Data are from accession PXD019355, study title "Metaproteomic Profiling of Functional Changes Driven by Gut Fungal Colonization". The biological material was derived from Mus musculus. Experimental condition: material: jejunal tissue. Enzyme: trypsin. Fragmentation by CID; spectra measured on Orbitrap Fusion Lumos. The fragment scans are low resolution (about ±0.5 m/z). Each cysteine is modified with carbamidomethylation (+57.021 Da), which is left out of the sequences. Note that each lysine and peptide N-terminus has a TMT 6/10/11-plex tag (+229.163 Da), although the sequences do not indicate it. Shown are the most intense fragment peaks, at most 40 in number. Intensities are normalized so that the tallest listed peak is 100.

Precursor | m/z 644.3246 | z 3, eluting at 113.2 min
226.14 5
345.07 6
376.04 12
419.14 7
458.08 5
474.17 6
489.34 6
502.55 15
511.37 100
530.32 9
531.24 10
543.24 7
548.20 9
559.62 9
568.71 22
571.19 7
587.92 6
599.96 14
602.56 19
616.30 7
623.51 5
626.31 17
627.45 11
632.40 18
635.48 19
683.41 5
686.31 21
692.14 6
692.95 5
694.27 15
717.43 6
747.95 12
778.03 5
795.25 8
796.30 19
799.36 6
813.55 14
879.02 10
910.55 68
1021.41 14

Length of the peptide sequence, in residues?
14 residues long.

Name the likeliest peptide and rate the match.
MLGYTDPQFTELMR
Certainty: 99%

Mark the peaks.
419.14 is y3, 548.20 is y4, 796.30 is y6, 1021.41 is y8, 511.37 is y8^2+, 474.17 is b2, 531.24 is b3, 694.27 is b4, 795.25 is b5, 910.55 is b6, 813.55 is b12^2+, 879.02 is b13^2+, 683.41 is b10-H2O^2+, 747.95 is b11-H2O^2+, 568.71 is y9^2+ or b8^2+

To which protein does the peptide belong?
Citrate synthase, mitochondrial (Cs, Q9CZU6), residues 243 to 256 (shared; other genes: 1).

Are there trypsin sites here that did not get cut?
No site was missed.

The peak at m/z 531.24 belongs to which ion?
The signal at m/z 531.24 corresponds to b3, namely the first 3 residues (MLG), charge 1+.